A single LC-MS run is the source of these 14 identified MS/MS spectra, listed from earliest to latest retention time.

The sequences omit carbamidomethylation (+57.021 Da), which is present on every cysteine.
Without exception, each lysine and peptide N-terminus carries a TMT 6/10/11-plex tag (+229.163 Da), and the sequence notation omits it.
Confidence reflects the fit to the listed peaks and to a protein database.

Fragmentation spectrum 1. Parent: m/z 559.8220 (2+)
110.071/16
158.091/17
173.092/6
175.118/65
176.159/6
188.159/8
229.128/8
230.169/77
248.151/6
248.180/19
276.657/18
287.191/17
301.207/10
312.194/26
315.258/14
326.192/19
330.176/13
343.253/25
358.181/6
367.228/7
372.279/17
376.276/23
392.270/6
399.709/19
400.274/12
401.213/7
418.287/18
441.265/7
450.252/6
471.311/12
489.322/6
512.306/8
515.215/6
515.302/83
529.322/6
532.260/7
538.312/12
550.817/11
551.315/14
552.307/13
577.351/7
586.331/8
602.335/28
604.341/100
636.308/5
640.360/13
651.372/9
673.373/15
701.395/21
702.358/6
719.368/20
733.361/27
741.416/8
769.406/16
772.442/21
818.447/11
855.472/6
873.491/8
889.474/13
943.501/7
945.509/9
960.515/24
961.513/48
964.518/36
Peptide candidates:
1. GLN(deam)SVATAR (firm)
Theoretical neutral mass: 1117.6294 Da; Share of listed intensity explained: 49%; Protein match: Epoxide hydrolase 1 (Ephx1, Q9D379); Residues the ladder does not order: none
Ion assignments:
604.341,y6
515.302,b3
230.169,whole tag
175.118,y1
602.335,b4
701.395,b5
772.442,b6
719.368,y7
158.091,y1-17
372.279,a2
287.191,b1
551.315,parent-17^2+
330.176,y3-17
400.274,b2
550.817,parent-18^2+
873.491,b7
586.331,y6-18
229.128,y2-17
401.213,y4-17
173.092,int AT
855.472,b7-18

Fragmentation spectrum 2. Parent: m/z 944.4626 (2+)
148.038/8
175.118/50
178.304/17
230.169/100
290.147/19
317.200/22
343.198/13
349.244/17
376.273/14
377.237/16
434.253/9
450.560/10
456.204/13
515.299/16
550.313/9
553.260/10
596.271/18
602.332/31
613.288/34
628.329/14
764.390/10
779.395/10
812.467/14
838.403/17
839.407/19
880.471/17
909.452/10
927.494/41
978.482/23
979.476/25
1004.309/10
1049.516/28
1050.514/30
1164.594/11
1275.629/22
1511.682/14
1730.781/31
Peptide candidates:
1. FGGSGQGSAAPQPPEDR as its M+1 isotope (good)
Theoretical neutral mass: 1885.9121 Da; Share of listed intensity explained: 49%; Protein match: H/ACA ribonucleoprotein complex non-core subunit NAF1 (Naf1, Q3UMQ8); Residues the ladder does not order: G3-A9, P11-Q12, P13-E15
Ion assignments:
230.169,whole tag
175.118,y1
613.288,y5
1050.514,b10 isotope
1049.516,b10
978.482,b9
839.407,y7 isotope
290.147,y2
596.271,y5-17
349.244,a1
838.403,y7
377.237,b1
434.253,b2

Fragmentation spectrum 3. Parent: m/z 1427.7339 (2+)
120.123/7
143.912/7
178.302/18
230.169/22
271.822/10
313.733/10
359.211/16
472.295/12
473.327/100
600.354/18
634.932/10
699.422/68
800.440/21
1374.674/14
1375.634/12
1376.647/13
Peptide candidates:
1. ELQAEATSSNNPGAPGTNSVPEPK as its M+1 isotope (good)
Theoretical neutral mass: 2852.4558 Da; Share of listed intensity explained: 76%; Protein match: UBX domain-containing protein 6 (Ubxn6, Q99PL6); Residues the ladder does not order: A4-E5, A6-N11, P12-V20, P21-E22, P23-K24
Ion assignments:
473.327,y2
699.422,y4
230.169,whole tag
800.440,b5
600.354,b3
359.211,b1
1374.674,b11
472.295,b2

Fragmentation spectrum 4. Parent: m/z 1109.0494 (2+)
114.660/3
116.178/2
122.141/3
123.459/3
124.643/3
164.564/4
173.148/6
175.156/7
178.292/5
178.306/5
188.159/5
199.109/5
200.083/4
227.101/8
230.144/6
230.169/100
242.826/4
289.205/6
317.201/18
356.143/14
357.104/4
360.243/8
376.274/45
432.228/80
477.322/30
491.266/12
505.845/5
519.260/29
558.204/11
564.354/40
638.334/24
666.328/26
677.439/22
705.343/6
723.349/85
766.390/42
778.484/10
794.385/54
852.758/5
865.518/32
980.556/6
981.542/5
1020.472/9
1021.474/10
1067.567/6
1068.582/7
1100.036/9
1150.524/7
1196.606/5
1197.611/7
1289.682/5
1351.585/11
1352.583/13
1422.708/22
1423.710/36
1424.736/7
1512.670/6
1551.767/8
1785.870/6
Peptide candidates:
1. SDSFGAPEESDSTLSTK as its M+1 isotope (firm)
Theoretical neutral mass: 2215.0898 Da; Share of listed intensity explained: 86%; Protein match: NAC-alpha domain-containing protein 1 (Nacad, Q5SWP3); Residues the ladder does not order: P7-E8, S10-D11
Ion assignments:
230.169,whole tag
723.349,b5
432.228,b2
794.385,b6
376.274,y1
766.390,a6
564.354,y3
1423.710,y11 isotope
865.518,y6
477.322,y2
519.260,b3
666.328,b4
638.334,a4
677.439,y4
1422.708,y11
317.201,b1
356.143,int PEE
1352.583,b11 isotope
491.266,a3
1351.585,b11
558.204,int PEESD
778.484,y5
1021.474,b8 isotope
1100.036,parent-17^2+
1020.472,b8
227.101,int PE
1197.611,y9 isotope
1067.567,y8
705.343,b5-18
289.205,a1
1196.606,y9
199.109,int PE-28

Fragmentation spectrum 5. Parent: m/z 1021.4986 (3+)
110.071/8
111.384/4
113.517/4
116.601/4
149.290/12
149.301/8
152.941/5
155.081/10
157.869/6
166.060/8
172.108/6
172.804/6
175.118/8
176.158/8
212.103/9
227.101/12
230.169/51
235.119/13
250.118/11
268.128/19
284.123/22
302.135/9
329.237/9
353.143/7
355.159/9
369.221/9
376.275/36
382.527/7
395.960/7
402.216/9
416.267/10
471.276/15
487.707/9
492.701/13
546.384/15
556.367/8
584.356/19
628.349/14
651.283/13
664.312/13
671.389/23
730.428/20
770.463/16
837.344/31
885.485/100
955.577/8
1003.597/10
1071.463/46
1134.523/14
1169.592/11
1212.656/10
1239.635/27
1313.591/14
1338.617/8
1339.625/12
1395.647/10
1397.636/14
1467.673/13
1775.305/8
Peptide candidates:
1. GPSLSVDPEGAPSTAAGPGLPHGEGSTACR as its M+1 isotope (good)
Theoretical neutral mass: 3060.4774 Da; Share of listed intensity explained: 53%; Protein match: Voltage-dependent N-type calcium channel subunit alpha-1B (Cacna1b, O55017); Residues the ladder does not order: G1-P2, P8-A11, P12-A16, P18-L20, G23-E24, G25-C29
Ion assignments:
885.485,b7
230.169,whole tag
1071.463,y10
837.344,y8
1239.635,b11
671.389,b5
284.123,int PEG
584.356,b4
770.463,b6
471.276,b3
651.283,y6
1339.625,y28^2+
1395.647,y14
212.103,int GPG
355.159,int PEGA
487.707,y9^2+
302.135,int SVD
556.367,a4
175.118,y1
1338.617,y13
110.071,imm(H)

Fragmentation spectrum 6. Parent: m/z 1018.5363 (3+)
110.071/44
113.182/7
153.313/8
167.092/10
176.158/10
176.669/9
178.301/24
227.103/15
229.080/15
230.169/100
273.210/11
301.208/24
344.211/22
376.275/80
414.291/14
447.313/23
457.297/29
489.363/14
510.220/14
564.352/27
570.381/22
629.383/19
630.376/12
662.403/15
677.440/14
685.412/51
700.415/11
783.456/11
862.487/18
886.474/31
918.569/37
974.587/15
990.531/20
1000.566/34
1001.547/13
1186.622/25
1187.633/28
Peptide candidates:
1. ALSQAGEATAGHPEEATVIQAESQAK as its M+1 isotope (good)
Theoretical neutral mass: 3051.5879 Da; Share of listed intensity explained: 53%; Protein match: A-kinase anchor protein 5 (Akap5, D3YVF0); Residues the ladder does not order: S3-Q4, G6-E7, A8-G11, H12-I19, A21-E22, S23-Q24
Ion assignments:
230.169,whole tag
376.275,y1
110.071,imm(H)
886.474,b7
1187.633,b11 isotope
1186.622,b11
301.208,b1
447.313,y2
990.531,y7
629.383,b4
862.487,y6
662.403,y4
414.291,b2
700.415,b5
273.210,a1

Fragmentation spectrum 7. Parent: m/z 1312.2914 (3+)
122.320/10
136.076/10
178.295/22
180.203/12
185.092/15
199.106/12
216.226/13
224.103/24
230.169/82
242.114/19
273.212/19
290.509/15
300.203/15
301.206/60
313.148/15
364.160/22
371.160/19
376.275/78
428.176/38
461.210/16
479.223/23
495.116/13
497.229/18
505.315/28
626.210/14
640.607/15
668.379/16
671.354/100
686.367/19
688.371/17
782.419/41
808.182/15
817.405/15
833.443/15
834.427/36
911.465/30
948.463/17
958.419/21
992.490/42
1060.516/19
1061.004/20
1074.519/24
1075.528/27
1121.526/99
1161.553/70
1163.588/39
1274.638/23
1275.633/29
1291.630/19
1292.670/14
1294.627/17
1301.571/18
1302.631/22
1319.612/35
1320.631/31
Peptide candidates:
1. APASDYGTEPTPSGPSAPGGTDTTSQLSYENYEK as its M+1 isotope (good)
Theoretical neutral mass: 3932.8482 Da; Share of listed intensity explained: 66%; Protein match: Kin of IRRE-like protein 1 (Kirrel1, Q80W68); Residues the ladder does not order: P2-D5, G7-T8, P10-T11, P12-Q26
Ion assignments:
671.354,b5
1121.526,b9
230.169,whole tag
376.275,y1
1161.553,y7
301.206,b1
992.490,b8
782.419,y4
428.176,int PGGTD
834.427,b6
1319.612,b11
911.465,y5
1275.633,y8 isotope
505.315,y2
1075.528,y6 isotope
224.103,int PSG-18
1074.519,y6
1274.638,y8
242.114,int PSG
273.212,a1
1291.630,a11
497.229,int PSGPSA
668.379,y3
185.092,int PS
313.148,int GPSA
199.106,int PT
136.076,imm(Y)

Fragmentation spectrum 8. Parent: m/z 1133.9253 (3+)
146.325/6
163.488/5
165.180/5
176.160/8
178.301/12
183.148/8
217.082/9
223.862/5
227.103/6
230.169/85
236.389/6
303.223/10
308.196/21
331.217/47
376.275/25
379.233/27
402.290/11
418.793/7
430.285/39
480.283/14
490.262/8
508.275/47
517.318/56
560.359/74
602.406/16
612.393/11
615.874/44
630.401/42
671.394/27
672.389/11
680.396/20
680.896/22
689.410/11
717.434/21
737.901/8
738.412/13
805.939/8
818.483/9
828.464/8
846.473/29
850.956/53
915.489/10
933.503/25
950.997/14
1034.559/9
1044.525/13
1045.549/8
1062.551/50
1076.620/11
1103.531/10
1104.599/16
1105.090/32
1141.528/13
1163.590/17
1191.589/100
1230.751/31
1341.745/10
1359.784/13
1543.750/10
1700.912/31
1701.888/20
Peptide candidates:
1. TVSISESEEPPLAEPEDEPSKEPSK as its M+1 isotope (firm)
Theoretical neutral mass: 3397.7597 Da; Share of listed intensity explained: 80%; Protein match: Cell cycle progression protein 1 (Ccpg1, Q640L3); Residues the ladder does not order: P10-L12, A13-E14, P15-D17, P19-E22, P23-S24
Ion assignments:
1191.589,b9
230.169,whole tag
560.359,y3
517.318,b3
850.956,y11^2+
1062.551,b8
331.217,b1
508.275,int PPLAE
615.874,y7^2+
630.401,b4
430.285,b2
1230.751,y7
1700.912,y11
846.473,b6
671.394,y4-18
379.233,int PPLA
933.503,b7
376.275,y1
680.896,y8^2+ isotope
717.434,b5
308.196,int PPL
680.396,y8^2+
1163.590,a9
1104.599,y16^2+
602.406,a4
950.997,y13^2+
1359.784,y8
402.290,a2
612.393,b4-18
303.223,a1
217.082,int SE
1034.559,a8
818.483,a6
828.464,b6-18
227.103,int EP

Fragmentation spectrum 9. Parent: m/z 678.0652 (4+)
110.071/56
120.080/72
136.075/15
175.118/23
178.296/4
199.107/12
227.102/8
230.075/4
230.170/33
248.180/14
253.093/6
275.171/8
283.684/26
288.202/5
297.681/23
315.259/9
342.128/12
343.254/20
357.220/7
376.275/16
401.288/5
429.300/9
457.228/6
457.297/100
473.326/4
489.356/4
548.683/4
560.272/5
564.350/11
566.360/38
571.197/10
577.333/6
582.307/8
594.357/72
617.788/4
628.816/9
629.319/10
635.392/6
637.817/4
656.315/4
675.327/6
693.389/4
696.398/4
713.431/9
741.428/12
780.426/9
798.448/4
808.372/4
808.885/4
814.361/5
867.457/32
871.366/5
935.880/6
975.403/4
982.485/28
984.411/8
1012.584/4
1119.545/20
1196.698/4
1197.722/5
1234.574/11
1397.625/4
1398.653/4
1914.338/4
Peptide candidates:
1. INHFPEDNDYDHDSSEYLLR as its M+1 isotope (firm)
Theoretical neutral mass: 2707.2353 Da; Share of listed intensity explained: 80%; Residues the ladder does not order: D7-D9
Ion assignments:
457.297,b2
594.357,b3
120.080,imm(F)
110.071,imm(H)
566.360,a3
230.170,whole tag
867.457,y7
982.485,y8
175.118,y1
297.681,b3^2+
1119.545,y9
343.254,b1
136.075,imm(Y)
741.428,b4
199.107,int PE-28
342.128,int PED
564.350,y4
1234.574,y10
571.197,int PEDND
315.259,a1
780.426,y6
713.431,a4
429.300,a2
227.102,int PE
984.411,y16^2+
253.093,int DH
935.880,y15^2+
577.333,b3-17
288.202,y2
560.272,y9^2+
871.366,y14^2+
401.288,y3
656.315,b9^2+
1397.625,y11
693.389,y5
975.403,y16-18^2+
617.788,y10^2+
230.075,int DN

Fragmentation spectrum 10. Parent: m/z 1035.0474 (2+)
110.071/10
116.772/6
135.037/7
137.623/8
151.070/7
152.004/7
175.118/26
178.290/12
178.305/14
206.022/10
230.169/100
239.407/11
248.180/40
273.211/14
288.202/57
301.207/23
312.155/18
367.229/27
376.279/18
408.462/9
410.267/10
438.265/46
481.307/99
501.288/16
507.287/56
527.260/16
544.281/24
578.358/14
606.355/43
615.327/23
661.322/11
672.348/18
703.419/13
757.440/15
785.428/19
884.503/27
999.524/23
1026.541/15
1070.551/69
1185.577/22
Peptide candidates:
1. AAENGLVN(deam)GENLIPNGTR (good)
Theoretical neutral mass: 2068.0752 Da; Share of listed intensity explained: 45%; Protein match: Actin-histidine N-methyltransferase (Setd3, Q91WC0); Residues the ladder does not order: A2-E3, G9-E10, N11-I13, P14-T17
Ion assignments:
230.169,whole tag
1070.551,y10
884.503,b7
175.118,y1
544.281,y5
301.207,b1
615.327,b4
999.524,b8
1185.577,b10
785.428,b6
672.348,b5
501.288,b3
527.260,y5-17
757.440,a6
1026.541,parent-17^2+
273.211,a1

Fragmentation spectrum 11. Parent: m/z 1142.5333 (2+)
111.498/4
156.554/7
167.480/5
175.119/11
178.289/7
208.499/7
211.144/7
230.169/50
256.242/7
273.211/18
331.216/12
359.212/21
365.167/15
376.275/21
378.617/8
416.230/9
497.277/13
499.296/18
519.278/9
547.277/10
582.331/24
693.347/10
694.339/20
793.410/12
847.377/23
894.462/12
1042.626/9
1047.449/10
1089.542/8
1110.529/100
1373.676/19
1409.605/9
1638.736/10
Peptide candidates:
1. EGMGQDEAQFSVEM(ox)PLGGR as its M+1 isotope (good)
Theoretical neutral mass: 2282.0510 Da; Share of listed intensity explained: 39%; Protein match: Splicing factor Cactin (Cactin, Q9CS00); Residues the ladder does not order: G4-D6, E7-A8, Q9-S11, V12-M14, P15-G18
Ion assignments:
230.169,whole tag
582.331,y6-64
847.377,b6
359.212,b1
499.296,y5
331.216,a1
175.119,y1
547.277,b3
1047.449,b8
416.230,b2
519.278,a3
1409.605,b11

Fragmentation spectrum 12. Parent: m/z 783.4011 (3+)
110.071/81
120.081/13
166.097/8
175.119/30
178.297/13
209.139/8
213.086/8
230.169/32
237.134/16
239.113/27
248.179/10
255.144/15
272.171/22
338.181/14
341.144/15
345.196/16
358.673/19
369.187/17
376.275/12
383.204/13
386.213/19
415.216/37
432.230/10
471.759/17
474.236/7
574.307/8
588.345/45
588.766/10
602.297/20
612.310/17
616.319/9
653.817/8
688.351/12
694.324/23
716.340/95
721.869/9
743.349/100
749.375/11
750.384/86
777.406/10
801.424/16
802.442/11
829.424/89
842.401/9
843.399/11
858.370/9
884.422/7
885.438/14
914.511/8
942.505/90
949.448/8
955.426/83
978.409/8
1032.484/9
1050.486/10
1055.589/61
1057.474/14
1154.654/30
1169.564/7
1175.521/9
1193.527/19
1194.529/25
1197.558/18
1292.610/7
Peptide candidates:
1. DEQNLLLVHTPDMPENPR as its M+1 isotope (firm)
Theoretical neutral mass: 2346.1841 Da; Share of listed intensity explained: 67%; Residues the ladder does not order: H9-T10, P14-E15
Ion assignments:
743.349,y6
716.340,b4
942.505,b6
829.424,b5
955.426,y8
110.071,imm(H)
1055.589,b7
230.169,whole tag
1154.654,b8
175.119,y1
239.113,int HT
1194.529,y10 isotope
272.171,y2
602.297,b3
1193.527,y10
386.213,y3
612.310,y5
369.187,y3-17
801.424,a5
237.134,int VH
345.196,b1
255.144,y2-17
341.144,int PEN
338.181,int VHT
1175.521,y10-18
858.370,y7
914.511,a6
209.139,int VH-28
574.307,a3
213.086,int PD
474.236,b2
1292.610,y11

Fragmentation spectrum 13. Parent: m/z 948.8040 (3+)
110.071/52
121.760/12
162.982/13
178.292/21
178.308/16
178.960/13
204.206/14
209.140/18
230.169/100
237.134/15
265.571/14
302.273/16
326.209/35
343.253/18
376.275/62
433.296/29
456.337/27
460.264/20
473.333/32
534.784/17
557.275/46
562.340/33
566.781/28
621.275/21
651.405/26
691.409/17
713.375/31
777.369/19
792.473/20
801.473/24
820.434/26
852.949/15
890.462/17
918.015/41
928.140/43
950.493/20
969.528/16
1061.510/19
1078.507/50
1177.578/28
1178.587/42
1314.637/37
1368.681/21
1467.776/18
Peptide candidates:
1. M(ox)EN(deam)GVLGNALEGVHVEEEEGEK (good)
Theoretical neutral mass: 2843.3901 Da; Share of listed intensity explained: 42%; Residues the ladder does not order: M1-N3, G4-V5, G7-N8, A9-V13, G20-E21
Ion assignments:
230.169,whole tag
376.275,y1
110.071,imm(H)
1078.507,y7
557.275,b3-64
1314.637,y9
562.340,y3
1177.578,y8
820.434,y5
621.275,b3
1061.510,b8
777.369,b5
890.462,b6

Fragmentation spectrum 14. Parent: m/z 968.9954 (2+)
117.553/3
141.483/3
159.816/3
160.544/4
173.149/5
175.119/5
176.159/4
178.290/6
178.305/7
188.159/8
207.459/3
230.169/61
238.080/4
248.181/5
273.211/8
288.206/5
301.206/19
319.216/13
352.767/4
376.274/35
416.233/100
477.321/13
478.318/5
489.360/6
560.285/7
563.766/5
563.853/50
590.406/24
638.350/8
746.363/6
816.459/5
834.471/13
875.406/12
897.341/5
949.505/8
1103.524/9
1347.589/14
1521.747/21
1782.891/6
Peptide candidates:
1. AN(deam)GSWELDEDLTK (firm)
Theoretical neutral mass: 1935.9831 Da; Share of listed intensity explained: 68%; Protein match: von Willebrand factor A domain-containing protein 5A (Vwa5a, Q99KC8); Residues the ladder does not order: G3-S4, E9-D10
Ion assignments:
416.233,b2
230.169,whole tag
376.274,y1
590.406,y3
1521.747,y11
301.206,b1
1347.589,b10
834.471,y5
477.321,y2
875.406,b6
1103.524,b8
273.211,a1
949.505,y6
560.285,b4
746.363,b5
816.459,y5-18

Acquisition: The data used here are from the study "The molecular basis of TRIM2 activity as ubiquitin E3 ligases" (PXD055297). Organisms in this study: Homo sapiens and Mus musculus. Lysis, reduction/alkylation, SP3 trypsin digestion, TMT isobaric labelling, pooling, offline high pH reversed-phase fractionation; nanoLC C18 with DDA on Orbitrap Fusion Lumos, positive mode. Enzymatic digestion was performed using trypsin. Ion dissociation was performed by HCD.